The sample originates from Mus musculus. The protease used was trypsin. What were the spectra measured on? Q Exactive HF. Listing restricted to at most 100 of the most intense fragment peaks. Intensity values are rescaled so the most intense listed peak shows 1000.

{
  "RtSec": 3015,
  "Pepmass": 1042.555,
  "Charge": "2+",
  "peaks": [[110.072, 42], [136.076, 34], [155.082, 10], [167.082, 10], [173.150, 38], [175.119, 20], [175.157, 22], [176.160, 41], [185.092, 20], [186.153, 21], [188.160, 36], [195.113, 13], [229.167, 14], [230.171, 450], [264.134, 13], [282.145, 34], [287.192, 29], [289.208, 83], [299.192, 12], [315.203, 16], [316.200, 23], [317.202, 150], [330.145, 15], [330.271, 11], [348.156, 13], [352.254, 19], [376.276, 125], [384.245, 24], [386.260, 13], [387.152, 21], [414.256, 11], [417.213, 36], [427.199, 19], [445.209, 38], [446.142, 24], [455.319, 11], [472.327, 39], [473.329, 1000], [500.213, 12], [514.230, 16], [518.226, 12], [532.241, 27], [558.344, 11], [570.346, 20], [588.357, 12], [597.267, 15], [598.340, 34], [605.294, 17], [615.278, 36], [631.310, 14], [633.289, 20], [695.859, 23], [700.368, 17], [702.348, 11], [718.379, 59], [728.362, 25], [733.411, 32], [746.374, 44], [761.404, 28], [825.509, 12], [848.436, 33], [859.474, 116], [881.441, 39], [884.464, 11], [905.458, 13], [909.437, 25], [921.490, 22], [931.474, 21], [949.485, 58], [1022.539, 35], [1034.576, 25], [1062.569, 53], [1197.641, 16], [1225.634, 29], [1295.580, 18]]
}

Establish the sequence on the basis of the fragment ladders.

The neutral mass is 2083.095 Da for the 2+ precursor at m/z 1042.555.

Stepping through the y ions from the C-terminus, beginning from water plus a proton (19.018):
y1 376.276: +357.258 = K(+229.16)
y2 473.329: +97.053 = P
y3 588.357: +115.028 = D
y(n) 859.474: +271.117 = tentatively D + R, order unknown
y(n) 1022.539: +163.065 = Y
Intact peptide (MH+) less the final y ion: 1061.56 = residues not identified by this step

b-ion ladder, read starting at the N-terminus, from a single proton (1.007):
b1 317.202: +316.195 = S with the terminal +229.16
b2 414.256: +97.054 = P
b4 598.340: +184.084 = tentatively P + S, order unknown
b5 761.404: +163.064 = Y
b6 848.436: +87.032 = S
b7 949.485: +101.049 = T
b8 1062.569: +113.084 = L/I
b9 1225.634: +163.065 = Y

Partial sequence: [+229.1629]-SP[184.084]YSTLY[271.117]DPK[+229.1629]. Mass does not tell L from I, so L stands for either.

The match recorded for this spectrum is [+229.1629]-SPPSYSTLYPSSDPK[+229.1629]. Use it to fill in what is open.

PS weighs 184.085, for the gap of 184.084.
PSS weighs 271.117, for the gap of 271.117.
Whole peptide: calculated 2083.088 Da, measured 2083.095.

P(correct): 99%
Interpreted peaks: 376.276: y1; 473.329: y2; 588.357: y3; 859.474: y6; 1022.539: y7; 317.202: b1; 414.256: b2; 598.340: b4; 761.404: b5; 848.436: b6; 949.485: b7; 1062.569: b8; 1225.634: b9; 455.319: y2-H2O; 570.346: y3-H2O; 931.474: b7-H2O; 289.208: a1; 386.260: a2; 733.411: a5; 921.490: a7; 1034.576: a8; 1197.641: a9; 167.082: int PS-H2O; 185.092: int PS; 195.113: int PP; 264.134: int PPS-H2O; 282.145: int PPS; 330.145: int PSY-H2O; 348.156: int PSY; 387.152: int PSSD; 445.209: int PPSY; 532.241: int PPSYS; 633.289: int PPSYST; 136.076: Imm-Y; 230.171: whole tag